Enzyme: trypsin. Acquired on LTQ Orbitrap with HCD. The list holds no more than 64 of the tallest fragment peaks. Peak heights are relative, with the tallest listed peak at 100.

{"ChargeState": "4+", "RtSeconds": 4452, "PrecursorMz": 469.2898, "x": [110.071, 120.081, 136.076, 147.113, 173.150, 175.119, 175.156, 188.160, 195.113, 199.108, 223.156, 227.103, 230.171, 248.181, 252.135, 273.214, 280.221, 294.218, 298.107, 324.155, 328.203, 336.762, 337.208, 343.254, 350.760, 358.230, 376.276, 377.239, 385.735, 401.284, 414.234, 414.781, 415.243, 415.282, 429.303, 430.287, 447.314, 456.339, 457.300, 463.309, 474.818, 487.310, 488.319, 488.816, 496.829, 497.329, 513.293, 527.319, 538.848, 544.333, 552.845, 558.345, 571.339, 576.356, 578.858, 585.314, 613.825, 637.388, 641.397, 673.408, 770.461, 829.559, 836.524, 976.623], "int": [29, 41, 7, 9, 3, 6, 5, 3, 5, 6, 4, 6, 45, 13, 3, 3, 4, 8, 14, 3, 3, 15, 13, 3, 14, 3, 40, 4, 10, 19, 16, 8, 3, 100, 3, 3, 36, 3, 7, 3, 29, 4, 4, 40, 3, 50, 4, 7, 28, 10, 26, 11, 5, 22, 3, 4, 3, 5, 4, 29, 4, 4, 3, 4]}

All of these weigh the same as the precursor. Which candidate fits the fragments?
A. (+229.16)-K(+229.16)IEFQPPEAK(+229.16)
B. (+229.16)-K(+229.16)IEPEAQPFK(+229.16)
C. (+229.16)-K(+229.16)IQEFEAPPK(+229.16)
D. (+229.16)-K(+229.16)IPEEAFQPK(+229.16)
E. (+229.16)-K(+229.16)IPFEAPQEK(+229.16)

The answer is A.

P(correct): 99%
Explained peaks: immonium F (120.08), internal-PP (195.11), internal-PE-CO (199.11), internal-PE (227.10), intact tag (230.17), b1 2+ (294.22), internal-PPE (324.16), y4-H2O 2+ (328.20), y4 2+ (337.21), b2 2+ (350.76), y1 (376.28), y5 2+ (385.74), b3 2+ (415.28), y2-H2O (429.30), y2-NH3 (430.29), y2 (447.31), b4 2+ (488.82), b5-NH3 2+ (544.33), b5 2+ (552.85), y3-H2O (558.35), y3 (576.36), y4 (673.41), y5 (770.46), b3 (829.56), b4 (976.62)